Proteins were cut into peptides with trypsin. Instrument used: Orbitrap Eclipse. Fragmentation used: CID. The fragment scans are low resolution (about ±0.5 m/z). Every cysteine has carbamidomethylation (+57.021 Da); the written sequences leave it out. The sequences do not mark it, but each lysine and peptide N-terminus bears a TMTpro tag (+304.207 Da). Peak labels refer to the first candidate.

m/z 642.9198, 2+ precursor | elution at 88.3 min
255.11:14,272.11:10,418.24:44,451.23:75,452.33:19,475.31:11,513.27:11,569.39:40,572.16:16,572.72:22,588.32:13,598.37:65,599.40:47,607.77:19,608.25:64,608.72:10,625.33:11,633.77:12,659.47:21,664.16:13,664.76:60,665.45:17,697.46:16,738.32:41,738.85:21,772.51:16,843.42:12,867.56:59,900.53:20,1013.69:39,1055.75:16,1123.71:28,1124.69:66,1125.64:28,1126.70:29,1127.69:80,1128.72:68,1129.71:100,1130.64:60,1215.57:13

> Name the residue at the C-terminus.
The residue is arginine (R).

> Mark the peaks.
y(2) +PR 272.11; y(5) +AGL 513.27; y(7) +AL 697.46; y(9) +GL 867.56; b(1) +L 418.24; b(2) +G 475.31; b(3) +L 588.32; b(4) +A 659.47; b(5) +L 772.51; b(7) +AG 900.53; b(8) +L 1013.69; y(2)-NH3 255.11; precursor-H2O++ 633.77

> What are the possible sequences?
LGLALAGLPR - 99%

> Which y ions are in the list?
y2, y5, y7 and y9.